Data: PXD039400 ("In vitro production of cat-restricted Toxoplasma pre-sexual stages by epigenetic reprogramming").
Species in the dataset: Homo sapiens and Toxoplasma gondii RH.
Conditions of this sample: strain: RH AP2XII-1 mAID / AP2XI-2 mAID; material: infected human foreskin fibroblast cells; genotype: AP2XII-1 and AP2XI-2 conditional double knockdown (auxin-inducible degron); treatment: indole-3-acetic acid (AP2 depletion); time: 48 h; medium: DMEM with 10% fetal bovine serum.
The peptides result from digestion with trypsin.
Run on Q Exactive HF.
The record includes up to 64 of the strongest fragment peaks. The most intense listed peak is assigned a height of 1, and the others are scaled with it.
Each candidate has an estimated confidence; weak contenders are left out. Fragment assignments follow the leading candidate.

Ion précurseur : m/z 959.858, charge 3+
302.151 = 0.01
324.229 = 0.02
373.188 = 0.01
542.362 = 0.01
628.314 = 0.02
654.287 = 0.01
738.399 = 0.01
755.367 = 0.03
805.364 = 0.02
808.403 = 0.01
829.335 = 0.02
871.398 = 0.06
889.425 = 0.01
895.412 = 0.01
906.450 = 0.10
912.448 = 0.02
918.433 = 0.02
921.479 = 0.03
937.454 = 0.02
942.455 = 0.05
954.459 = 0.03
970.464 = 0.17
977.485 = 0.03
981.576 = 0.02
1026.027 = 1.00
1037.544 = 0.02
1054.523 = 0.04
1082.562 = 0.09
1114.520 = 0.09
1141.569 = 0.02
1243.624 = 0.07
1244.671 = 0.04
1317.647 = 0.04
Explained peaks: y5 at 542.362, y10 at 981.576, y20++ at 977.485, y21++ at 1026.027, y22++ at 1082.562, b3-H2O at 302.151, b4-H2O at 373.188, PIL internal at 324.229
Likeliest peptide: AFTAPILLPPEGFDADAAVGLGPDLGKPK
Confidence in the match: 60%
Precursor neutral mass: 2876.552 Da